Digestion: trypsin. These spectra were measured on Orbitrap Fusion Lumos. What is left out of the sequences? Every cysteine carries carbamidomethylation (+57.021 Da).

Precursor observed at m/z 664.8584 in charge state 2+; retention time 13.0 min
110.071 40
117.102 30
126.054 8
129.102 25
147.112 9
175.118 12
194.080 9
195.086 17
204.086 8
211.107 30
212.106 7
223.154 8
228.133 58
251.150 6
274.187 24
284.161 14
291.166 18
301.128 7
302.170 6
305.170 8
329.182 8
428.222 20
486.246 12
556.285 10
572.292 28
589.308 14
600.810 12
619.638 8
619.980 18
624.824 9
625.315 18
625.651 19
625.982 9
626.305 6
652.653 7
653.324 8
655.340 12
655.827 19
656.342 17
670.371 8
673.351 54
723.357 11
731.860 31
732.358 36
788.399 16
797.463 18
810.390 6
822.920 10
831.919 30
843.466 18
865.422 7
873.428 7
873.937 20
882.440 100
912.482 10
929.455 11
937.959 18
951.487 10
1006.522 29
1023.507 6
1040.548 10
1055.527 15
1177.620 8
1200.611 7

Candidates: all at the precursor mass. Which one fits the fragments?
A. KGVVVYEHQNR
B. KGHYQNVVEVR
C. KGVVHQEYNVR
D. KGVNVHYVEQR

Choose B, KGHYQNVVEVR. Ion types: b and y; matched: 6 for A, 9 for B, 6 for C and 4 for D.

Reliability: very high
Peak annotations: 110.071 (immonium H), 175.118 (y1), 274.187 (y2), 305.170 (b3-H2O), 486.246 (b4), 572.292 (y9^2), 600.810 (y10^2), 656.342 (parent-NH3^2), 810.390 (b7-NH3), 843.466 (y7), 1006.522 (y8), 1055.527 (b9), 1200.611 (y10)